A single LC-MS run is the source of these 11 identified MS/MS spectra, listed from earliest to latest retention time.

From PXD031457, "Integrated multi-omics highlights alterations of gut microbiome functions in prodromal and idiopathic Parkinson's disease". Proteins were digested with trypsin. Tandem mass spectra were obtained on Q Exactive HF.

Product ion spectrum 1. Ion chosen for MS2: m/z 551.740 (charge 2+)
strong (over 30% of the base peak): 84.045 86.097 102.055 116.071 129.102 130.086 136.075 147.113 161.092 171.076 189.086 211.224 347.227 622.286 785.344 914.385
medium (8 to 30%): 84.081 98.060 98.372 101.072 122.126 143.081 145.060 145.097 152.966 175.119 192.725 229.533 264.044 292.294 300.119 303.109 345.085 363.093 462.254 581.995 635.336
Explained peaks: {"147.113": "y1", "347.227": "y3", "462.254": "y4", "622.286": "y5", "785.344": "y6", "914.385": "y7", "189.086": "b2", "129.102": "y1-H2O", "130.086": "y1-NH3", "171.076": "b2-H2O", "300.119": "b3-H2O", "161.092": "a2", "345.085": "int C[+57.0215]DS-H2O", "363.093": "int C[+57.0215]DS", "84.045": "immonium E-H2O", "84.081": "immonium K-NH3", "86.097": "immonium L/I", "102.055": "immonium E", "136.075": "immonium Y"}
Assignment: TSEYC[+57.0215]DSLK, 99%
Elemental formula: C45H71N11O19S
Calculated mass: 1101.4648 Da
Bonds covered: 6 of 8
Observed mass: 1101.465 Da
Residues the ladder does not order: T1-S2, S7-L8

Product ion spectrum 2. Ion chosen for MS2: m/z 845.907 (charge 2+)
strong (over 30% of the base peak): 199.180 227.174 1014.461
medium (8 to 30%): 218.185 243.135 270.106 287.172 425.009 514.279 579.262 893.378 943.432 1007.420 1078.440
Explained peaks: {"579.262": "y5", "893.378": "y8", "1007.420": "y9", "1078.440": "y10", "227.174": "b2", "514.279": "b5", "287.172": "y3-CH4SO", "1014.461": "y10-CH4SO", "199.180": "a2", "243.135": "int LE"}
Assignment: LLESAVANAENNNGM[+15.9949]K, 90%
Elemental formula: C68H115N21O27S
Calculated mass: 1689.7992 Da
Bonds covered: 6 of 15
Observed mass: 1689.799 Da
Residues the ladder does not order: E3-A5, A9-N11, N12-K16

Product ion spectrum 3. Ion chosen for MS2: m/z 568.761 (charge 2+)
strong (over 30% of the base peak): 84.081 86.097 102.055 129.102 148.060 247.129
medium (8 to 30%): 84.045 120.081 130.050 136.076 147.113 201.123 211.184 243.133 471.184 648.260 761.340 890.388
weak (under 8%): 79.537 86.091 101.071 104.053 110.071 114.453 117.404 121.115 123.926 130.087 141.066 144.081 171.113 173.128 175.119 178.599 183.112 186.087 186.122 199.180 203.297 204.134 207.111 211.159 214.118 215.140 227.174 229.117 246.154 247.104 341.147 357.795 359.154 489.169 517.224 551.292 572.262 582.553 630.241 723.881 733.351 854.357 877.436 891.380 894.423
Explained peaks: {"148.060": "y1", "247.129": "y2", "359.154": "b3", "517.224": "b5", "648.260": "b6", "761.340": "b7", "890.388": "b8", "130.050": "y1-H2O", "229.117": "y2-H2O", "341.147": "b3-H2O", "733.351": "a7", "215.140": "int IE-CO", "243.133": "int IE", "84.045": "immonium E-H2O", "84.081": "immonium K-NH3", "86.097": "immonium L/I", "102.055": "immonium E", "104.053": "immonium M"}
Assignment: KDDASMIEVE, 99%
Elemental formula: C46H77N11O20S
Calculated mass: 1135.5067 Da
Bonds covered: 6 of 9
Observed mass: 1135.507 Da
Residues the ladder does not order: K1-D3, A4-S5

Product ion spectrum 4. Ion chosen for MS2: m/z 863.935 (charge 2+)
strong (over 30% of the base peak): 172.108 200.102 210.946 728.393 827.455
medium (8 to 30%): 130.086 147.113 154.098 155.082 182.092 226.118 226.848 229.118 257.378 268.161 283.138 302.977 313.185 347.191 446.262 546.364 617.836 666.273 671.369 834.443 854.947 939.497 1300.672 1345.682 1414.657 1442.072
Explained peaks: {"147.113": "y1", "347.191": "y3", "446.262": "y4", "671.369": "y6", "728.393": "y7", "827.455": "y8", "1414.657": "y14", "200.102": "b2", "313.185": "b3", "130.086": "y1-NH3", "182.092": "b2-H2O", "172.108": "a2", "155.082": "int GP", "226.118": "int PQ", "229.118": "int ID", "283.138": "int GPQ"}
Assignment: QAIDGDTAQVGPQVAEK, 99%
Elemental formula: C72H119N21O28
Calculated mass: 1725.8533 Da
Bonds covered: 8 of 16
Observed mass: 1725.855 Da
Residues the ladder does not order: Q1-A2, D4-Q9, P12-Q13, A15-E16

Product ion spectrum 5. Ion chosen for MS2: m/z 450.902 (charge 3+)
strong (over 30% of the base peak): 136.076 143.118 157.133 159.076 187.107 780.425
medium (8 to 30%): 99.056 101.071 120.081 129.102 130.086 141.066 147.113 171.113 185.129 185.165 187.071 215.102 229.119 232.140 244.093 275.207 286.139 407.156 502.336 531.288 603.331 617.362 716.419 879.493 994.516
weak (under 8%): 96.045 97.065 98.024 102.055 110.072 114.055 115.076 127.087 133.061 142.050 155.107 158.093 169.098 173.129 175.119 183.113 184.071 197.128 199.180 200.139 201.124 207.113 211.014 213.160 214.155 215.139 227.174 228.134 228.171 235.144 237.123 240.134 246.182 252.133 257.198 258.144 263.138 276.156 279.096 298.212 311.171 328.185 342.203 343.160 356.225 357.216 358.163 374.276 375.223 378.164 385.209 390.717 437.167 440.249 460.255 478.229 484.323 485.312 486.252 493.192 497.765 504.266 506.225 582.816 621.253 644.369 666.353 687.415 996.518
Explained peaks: {"147.113": "y1", "275.207": "y2", "374.276": "y3", "502.336": "y4", "617.362": "y5", "780.425": "y6", "390.717": "y6^2+", "879.493": "y7", "440.249": "y7^2+", "994.516": "y8", "497.765": "y8^2+", "582.816": "y10^2+", "187.071": "b2", "244.093": "b3", "129.102": "y1-H2O", "130.086": "y1-NH3", "257.198": "y2-H2O", "484.323": "y4-H2O", "485.312": "y4-NH3", "159.076": "a2", "286.139": "int GLD", "328.185": "int LDV", "343.160": "int DQV", "378.164": "int DVY", "385.209": "int GLDV", "407.156": "int YDQ", "493.192": "int DVYD", "506.225": "int VYDQ", "101.071": "immonium Q", "136.076": "immonium Y"}
Assignment: DAGLDVYDQVKK, 99%
Elemental formula: C59H95N15O21
Calculated mass: 1349.6827 Da
Bonds covered: 10 of 11
Observed mass: 1349.684 Da
Residues the ladder does not order: D1-A2

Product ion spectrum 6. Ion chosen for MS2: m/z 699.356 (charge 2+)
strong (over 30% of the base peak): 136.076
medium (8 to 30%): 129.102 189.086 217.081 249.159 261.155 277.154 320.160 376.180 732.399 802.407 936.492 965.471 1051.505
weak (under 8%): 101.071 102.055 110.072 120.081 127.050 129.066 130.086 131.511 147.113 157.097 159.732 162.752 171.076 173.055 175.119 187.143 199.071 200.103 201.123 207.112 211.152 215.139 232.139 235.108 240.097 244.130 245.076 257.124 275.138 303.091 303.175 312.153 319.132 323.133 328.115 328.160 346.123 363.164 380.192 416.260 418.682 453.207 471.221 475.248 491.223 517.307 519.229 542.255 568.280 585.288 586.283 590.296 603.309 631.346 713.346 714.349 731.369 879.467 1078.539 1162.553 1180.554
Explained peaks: {"147.113": "y1", "261.155": "y2", "376.180": "y3", "475.248": "y4", "603.309": "y5", "731.369": "y6", "802.407": "y7", "965.471": "y8", "1078.539": "y9", "157.097": "b2", "320.160": "b3", "130.086": "y1-NH3", "244.130": "y2-NH3", "586.283": "y5-NH3", "714.349": "y6-NH3", "129.102": "a2", "200.103": "int AQ", "207.112": "int YA-CO", "235.108": "int YA", "249.159": "int YI-CO", "257.124": "int QQ", "277.154": "int YI", "328.160": "int AQQ", "363.164": "int YAQ", "471.221": "int QQVD", "491.223": "int YAQQ", "101.071": "immonium Q", "136.076": "immonium Y"}
Assignment: GVYIYAQQVDNK, 99%
Elemental formula: C63H96N16O20
Calculated mass: 1396.6987 Da
Bonds covered: 10 of 11
Observed mass: 1396.697 Da
Residues the ladder does not order: G1-V2

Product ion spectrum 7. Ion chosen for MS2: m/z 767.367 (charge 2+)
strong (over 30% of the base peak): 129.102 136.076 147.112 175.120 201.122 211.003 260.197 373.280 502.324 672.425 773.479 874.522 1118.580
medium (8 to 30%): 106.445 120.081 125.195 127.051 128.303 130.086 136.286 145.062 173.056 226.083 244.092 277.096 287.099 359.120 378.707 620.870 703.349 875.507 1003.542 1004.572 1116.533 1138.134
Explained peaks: {"147.112": "y1", "260.197": "y2", "373.280": "y3", "502.324": "y4", "672.425": "y6", "773.479": "y7", "874.522": "y8", "1118.580": "y10", "173.056": "b2", "287.099": "b3", "129.102": "y1-H2O", "130.086": "y1-NH3", "145.062": "a2", "226.083": "int NE-H2O", "244.092": "int NE", "359.120": "int DNE"}
Assignment: GDNEDETTGIEIIK, 99%
Elemental formula: C63H104N16O28
Calculated mass: 1532.7206 Da
Bonds covered: 10 of 13
Observed mass: 1532.719 Da
Residues the ladder does not order: G1-D2, D5-E6, G9-I10

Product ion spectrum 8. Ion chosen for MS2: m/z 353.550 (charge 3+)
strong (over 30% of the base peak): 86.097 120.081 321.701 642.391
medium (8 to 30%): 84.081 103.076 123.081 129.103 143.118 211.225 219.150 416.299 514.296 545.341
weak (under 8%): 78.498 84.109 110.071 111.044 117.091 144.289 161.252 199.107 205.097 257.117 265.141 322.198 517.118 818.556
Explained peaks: {"545.341": "y4", "205.097": "b2", "514.296": "b5", "642.391": "b6", "321.701": "b6^2+", "84.081": "immonium K-NH3", "86.097": "immonium L/I", "120.081": "immonium F"}
Assignment: GFLVPKEIR, 85%
Elemental formula: C50H83N13O12
Calculated mass: 1057.6284 Da
Bonds covered: 3 of 8
Observed mass: 1057.628 Da
Residues the ladder does not order: G1-F2, L3-P5, E7-R9

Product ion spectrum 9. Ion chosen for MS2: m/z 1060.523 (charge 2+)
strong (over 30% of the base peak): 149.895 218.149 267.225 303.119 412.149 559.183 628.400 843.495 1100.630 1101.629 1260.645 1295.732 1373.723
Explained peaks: {"218.149": "y2", "628.400": "y6", "843.495": "y8", "1100.630": "y11", "1260.645": "y12", "1373.723": "y13", "412.149": "b4-H2O", "559.183": "b5-H2O", "1101.629": "y11 isotope"}
Assignment: EANDM[+15.9949]GIIC[+57.0215]GVTTNPSLIAK, 90%
Elemental formula: C88H150N24O32S2
Calculated mass: 2119.0289 Da
Bonds covered: 6 of 19
Observed mass: 2119.031 Da
Residues the ladder does not order: E1-I7, G10-T12, T13-N14, P15-I18, A19-K20

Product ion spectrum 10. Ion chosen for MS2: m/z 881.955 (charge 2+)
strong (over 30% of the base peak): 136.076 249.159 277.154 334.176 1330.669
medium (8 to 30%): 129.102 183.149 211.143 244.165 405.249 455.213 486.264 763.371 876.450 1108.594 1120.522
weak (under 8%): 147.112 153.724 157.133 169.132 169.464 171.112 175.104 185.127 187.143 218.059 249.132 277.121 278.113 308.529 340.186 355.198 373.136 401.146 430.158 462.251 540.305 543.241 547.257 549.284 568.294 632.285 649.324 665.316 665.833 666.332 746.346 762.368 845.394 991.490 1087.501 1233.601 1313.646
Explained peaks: {"147.112": "y1", "244.165": "y2", "486.264": "y4", "649.324": "y5", "763.371": "y6", "876.450": "y7", "991.490": "y8", "1120.522": "y9", "1233.601": "y10", "1330.669": "y11", "665.833": "y11^2+", "277.154": "b2", "334.176": "b3", "129.102": "y1-H2O", "355.198": "y3-NH3", "746.346": "y6-NH3", "1313.646": "y11-NH3", "249.159": "a2", "171.112": "int IG", "183.149": "int PL-CO", "211.143": "int PL", "278.113": "int NY", "340.186": "int PLE", "455.213": "int PLED", "568.294": "int PLEDI", "136.076": "immonium Y", "666.332": "y11^2+ isotope"}
Assignment: YIGVPLEDINYNQPK, 99%
Elemental formula: C81H123N19O25
Calculated mass: 1761.8938 Da
Bonds covered: 12 of 14
Observed mass: 1761.895 Da
Residues the ladder does not order: Y1-I2, N12-Q13

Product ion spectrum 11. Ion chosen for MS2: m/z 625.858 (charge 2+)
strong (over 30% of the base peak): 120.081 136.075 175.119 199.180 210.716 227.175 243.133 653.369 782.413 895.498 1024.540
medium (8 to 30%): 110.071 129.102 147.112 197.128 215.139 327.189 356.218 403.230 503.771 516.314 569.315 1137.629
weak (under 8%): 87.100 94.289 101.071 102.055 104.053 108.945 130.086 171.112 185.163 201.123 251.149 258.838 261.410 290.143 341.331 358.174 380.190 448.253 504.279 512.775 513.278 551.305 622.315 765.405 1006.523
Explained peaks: {"175.119": "y1", "290.143": "y2", "403.230": "y3", "516.314": "y4", "653.369": "y5", "327.189": "y5^2+", "782.413": "y6", "895.498": "y7", "448.253": "y7^2+", "1024.540": "y8", "512.775": "y8^2+", "1137.629": "y9", "569.315": "y9^2+", "227.175": "b2", "356.218": "b3", "1006.523": "y8-H2O", "503.771": "y8-H2O^2+", "199.180": "a2", "215.139": "int LE-CO", "243.133": "int LE", "251.149": "int HL", "380.190": "int IEH", "102.055": "immonium E", "110.071": "immonium H", "513.278": "y8^2+ isotope"}
Assignment: ILEIEHLLDR, 99%
Elemental formula: C56H95N15O17
Calculated mass: 1249.7030 Da
Bonds covered: 9 of 9
Observed mass: 1249.701 Da
Residues the ladder does not order: none